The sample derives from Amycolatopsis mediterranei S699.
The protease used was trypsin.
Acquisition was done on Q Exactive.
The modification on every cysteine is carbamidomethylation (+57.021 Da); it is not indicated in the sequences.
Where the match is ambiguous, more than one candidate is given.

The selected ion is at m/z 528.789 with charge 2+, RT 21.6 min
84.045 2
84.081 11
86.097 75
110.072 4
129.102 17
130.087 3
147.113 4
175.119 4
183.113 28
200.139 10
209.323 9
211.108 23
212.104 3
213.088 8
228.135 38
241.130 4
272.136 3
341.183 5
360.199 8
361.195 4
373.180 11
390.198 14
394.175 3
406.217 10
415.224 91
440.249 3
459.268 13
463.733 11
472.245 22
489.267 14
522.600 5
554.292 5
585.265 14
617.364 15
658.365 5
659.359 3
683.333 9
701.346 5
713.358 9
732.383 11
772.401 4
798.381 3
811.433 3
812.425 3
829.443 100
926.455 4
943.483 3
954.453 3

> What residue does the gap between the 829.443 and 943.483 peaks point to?
The gap equals 114.040 and corresponds to asparagine (N), which has a residue mass of 114.043.

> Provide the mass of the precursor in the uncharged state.
1055.563 Da, which is the difference m/z − 1.00728 multiplied by 2.

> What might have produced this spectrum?
LNPDKVNEK (very high, 99%)

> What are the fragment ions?
y1	147.113
y3	390.198
y4	489.267
y5	617.364
y6	732.383
y7	829.443
y7^2	415.224
y8	943.483
y8^2	472.245
b2	228.135
y1-18	129.102
y1-17	130.087
y7-18	811.433
y7-18^2	406.217
y8-17	926.455
y8-17^2	463.733
b2-17	211.108
a2	200.139
NP internal	212.104
PD internal	213.088
PDK internal	341.183
PDKV internal	440.249
PDKVN internal	554.292
PDKVNE internal	683.333
imm(E-18)	84.045
imm(K-17)	84.081
imm(L/I)	86.097
Probably co-isolated: TRDPDKPNQAVANR (3+), giving y1 175.119, y3 360.199, b3 373.180, y4 459.268, b5 585.265, y6 658.365, b6 713.358, y7 772.401